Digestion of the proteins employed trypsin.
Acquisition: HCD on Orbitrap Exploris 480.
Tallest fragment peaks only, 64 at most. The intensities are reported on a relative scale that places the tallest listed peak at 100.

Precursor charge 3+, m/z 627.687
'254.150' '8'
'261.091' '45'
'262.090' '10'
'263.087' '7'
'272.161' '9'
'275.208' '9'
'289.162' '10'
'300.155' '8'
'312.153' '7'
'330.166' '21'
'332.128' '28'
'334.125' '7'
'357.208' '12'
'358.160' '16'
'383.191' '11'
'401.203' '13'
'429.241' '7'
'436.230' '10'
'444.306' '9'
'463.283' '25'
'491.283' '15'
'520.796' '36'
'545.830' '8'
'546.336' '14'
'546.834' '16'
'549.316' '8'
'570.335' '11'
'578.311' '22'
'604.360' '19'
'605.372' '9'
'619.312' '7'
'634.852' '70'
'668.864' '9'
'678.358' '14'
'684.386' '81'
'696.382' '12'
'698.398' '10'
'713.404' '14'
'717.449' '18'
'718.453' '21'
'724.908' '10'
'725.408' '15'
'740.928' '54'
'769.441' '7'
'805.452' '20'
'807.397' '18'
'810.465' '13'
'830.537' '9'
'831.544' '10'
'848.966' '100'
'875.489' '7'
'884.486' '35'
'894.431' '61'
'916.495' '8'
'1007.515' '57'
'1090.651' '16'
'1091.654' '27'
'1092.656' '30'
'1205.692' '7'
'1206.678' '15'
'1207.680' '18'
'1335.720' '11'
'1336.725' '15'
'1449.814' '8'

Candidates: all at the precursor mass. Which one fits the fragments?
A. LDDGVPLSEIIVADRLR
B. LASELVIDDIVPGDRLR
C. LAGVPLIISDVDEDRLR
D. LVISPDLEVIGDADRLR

B
Looking at matched b and y ions, we get 2 for A, 14 for B, 3 for C and 2 for D.

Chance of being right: 99%
Annotation: 848.966 y15++ | 684.386 y12++ | 634.852 y11++ | 740.928 y13++ | 520.796 y9++ | 884.486 y16++ | 463.283 y8++ | 578.311 y10++ | 330.166 int(SEL) | 805.452 y14++ | 713.404 y6+ | 401.203 b4+ | 357.208 y6++ | 696.382 y6-NH3+ | 383.191 b4-H2O+ | 444.306 y3+ | 272.161 b3+ | 254.150 b3-H2O+ | 312.153 int(SEL-H2O) | 875.489 y16-H2O++
Probable co-eluting peptide: MEAVLEDPYILISEKK/3 at m/z 626.67, with 261.091 b2+ | 275.208 y2+ | 332.128 b3+ | 491.283 y4+ | 717.449 y6+ | 830.537 y7+ | 1090.651 y9+